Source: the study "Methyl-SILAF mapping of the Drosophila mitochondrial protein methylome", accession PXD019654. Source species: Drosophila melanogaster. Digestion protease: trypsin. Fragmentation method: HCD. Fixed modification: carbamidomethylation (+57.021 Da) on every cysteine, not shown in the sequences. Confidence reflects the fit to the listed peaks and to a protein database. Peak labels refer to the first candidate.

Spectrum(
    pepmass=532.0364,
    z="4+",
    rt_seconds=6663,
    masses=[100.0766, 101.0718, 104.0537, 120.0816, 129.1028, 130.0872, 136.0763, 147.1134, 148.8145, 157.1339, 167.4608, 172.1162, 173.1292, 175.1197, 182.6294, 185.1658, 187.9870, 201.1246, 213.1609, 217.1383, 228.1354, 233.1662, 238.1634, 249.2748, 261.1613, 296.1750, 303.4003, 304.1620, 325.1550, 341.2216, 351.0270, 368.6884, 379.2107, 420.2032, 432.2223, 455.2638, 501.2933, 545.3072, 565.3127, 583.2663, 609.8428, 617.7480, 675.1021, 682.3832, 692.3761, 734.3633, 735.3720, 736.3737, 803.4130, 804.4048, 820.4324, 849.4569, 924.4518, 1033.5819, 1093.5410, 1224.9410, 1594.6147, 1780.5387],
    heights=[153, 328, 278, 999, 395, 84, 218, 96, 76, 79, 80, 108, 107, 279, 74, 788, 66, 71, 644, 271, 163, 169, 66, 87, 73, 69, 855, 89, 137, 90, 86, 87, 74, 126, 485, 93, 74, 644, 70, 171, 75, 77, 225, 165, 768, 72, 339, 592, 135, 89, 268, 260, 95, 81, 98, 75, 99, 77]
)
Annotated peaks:
Q immonium: 101.0718
F immonium: 120.0816
internal-LS-CO: 173.1292
y1: 175.1197
a2: 185.1658
internal-LS: 201.1246
b2: 213.1609
internal-VQ: 228.1354
internal-FL-CO: 233.1662
internal-FL: 261.1613
y2: 304.1620
b3: 341.2216
internal-IAGH: 379.2107
y3: 432.2223
b4: 455.2638
y4: 545.3072
b11-H2O^2+: 565.3127
y5: 692.3761
y6-NH3: 803.4130
y6: 820.4324
b10: 1033.5819
Peptide call: LVQNIAGHLSNASQFLQER (99%)
Molecular formula: C92H149N29O29
Precursor error: +4.2 ppm
Bonds covered: 10 of 18
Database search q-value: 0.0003
Protein match: Catalase (Cat, P17336)
Residues: 460-478